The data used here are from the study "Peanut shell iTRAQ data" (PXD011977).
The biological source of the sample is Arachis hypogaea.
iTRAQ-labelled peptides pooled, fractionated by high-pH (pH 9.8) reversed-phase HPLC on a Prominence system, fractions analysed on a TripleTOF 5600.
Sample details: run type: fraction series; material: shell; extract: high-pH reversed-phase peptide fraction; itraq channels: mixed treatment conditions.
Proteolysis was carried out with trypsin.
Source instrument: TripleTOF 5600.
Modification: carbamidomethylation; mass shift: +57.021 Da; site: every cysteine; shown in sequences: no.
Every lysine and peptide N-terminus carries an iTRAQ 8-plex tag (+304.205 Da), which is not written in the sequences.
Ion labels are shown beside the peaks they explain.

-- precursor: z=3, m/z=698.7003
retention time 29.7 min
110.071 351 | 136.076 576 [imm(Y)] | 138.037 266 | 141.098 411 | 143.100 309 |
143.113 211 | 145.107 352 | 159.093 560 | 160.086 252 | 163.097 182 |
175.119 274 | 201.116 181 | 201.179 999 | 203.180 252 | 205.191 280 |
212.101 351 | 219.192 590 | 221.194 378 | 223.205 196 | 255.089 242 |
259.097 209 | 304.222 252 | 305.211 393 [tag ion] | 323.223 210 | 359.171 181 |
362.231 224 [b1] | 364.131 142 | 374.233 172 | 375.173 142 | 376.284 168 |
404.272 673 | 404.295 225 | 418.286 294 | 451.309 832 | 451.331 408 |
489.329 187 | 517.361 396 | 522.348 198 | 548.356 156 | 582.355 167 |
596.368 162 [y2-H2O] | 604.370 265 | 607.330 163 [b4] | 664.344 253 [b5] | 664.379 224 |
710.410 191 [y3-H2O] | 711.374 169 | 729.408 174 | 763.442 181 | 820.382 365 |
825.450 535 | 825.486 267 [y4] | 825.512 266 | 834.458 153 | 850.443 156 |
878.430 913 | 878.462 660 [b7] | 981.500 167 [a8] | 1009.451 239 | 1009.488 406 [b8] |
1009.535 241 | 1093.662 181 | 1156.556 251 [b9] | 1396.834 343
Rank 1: GSGTGVDMFLPNYK
Certainty: probable
Modified residues: only the fixed ones | Monoisotopic mass: 2093.1077 Da | Precursor mass error: -13.7 ppm | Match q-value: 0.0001 | Order not fixed by the main ion series: S2-T4, V6-D7, P11-K14